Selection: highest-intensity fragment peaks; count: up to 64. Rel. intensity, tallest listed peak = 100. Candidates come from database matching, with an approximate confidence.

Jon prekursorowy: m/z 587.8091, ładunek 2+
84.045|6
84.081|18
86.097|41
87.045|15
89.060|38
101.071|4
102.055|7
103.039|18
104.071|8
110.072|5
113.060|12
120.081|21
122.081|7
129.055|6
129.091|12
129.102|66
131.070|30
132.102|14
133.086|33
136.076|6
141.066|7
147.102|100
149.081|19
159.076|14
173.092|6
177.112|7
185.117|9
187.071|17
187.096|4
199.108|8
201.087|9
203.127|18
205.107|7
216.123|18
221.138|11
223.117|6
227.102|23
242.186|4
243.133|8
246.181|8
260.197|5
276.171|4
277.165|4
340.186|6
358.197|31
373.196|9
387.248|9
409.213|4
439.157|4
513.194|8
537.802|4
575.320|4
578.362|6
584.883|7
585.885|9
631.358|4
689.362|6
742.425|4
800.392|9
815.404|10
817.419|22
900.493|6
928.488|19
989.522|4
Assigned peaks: y1+ +L 132.102 | y3+ +PE 358.197 | b2+ +GE 187.071 | b5+ +FKL 575.320 | b6+ +N 689.362 | b7+ +Q 817.419 | b7++ 409.213 | y2-H2O+ 243.133 | y3-H2O+ 340.186 | b7-NH3+ 800.392 | a2+ 159.076 | imm(E-H2O) 84.045 | imm(K-NH3) 84.081 | imm(L/I) 86.097 | imm(Q) 101.071 | imm(E) 102.055 | imm(F) 120.081
Possible sequences:
  GEFKLNQPEL [high, 99%]
Modified residues: none
Formula: C53H83N13O17
Cleavages seen: 5 of 9
Protein: GA-binding protein alpha chain (GABPA, Q06546)
Protein's organism: Homo sapiens
Observed mass: 1173.604 Da
Order taken from the database: G1-E2, F3-L5, P8-E9

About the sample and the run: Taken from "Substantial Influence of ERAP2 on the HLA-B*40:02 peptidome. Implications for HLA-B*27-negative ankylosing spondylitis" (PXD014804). The sample material stems from Homo sapiens. The sample: strain: HMy2.C1R transfected with HLA-B*40:02; material: B lymphoblastoid cells; extract: HLA class I-bound peptides (W6/32 immunoaffinity, acid elution). Take into account that no protease digestion was applied to these peptides. Fragmentation was carried out by HCD, with Q Exactive as the instrument.